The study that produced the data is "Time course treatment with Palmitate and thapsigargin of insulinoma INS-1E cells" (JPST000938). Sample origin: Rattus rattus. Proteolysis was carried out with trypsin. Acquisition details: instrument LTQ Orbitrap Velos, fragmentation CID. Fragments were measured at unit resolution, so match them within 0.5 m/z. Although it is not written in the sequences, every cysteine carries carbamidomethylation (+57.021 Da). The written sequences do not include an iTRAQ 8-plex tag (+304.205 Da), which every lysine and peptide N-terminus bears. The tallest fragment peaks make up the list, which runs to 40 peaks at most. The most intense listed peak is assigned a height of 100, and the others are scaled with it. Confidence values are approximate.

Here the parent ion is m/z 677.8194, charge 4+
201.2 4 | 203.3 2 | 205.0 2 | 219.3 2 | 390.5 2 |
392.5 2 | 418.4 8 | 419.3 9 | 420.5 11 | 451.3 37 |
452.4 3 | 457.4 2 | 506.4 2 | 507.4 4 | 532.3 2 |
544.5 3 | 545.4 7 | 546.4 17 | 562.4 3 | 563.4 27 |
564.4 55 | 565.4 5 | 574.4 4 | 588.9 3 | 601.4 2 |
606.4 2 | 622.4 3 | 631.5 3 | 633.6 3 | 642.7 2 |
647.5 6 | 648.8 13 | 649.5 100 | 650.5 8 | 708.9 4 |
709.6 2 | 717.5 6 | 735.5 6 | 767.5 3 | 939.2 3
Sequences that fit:
1) LTESPCALVASQYGW(+31.99)SGNM(+15.99)ER, probability 0.80
2) anything else, probability 0.20
Observed mass: 2707.248 Da
Identified fragments:
418.4  b1
451.3  y3
452.4  y3 isotope
574.4  y9++
622.4  y5
735.5  b4
939.2  y16++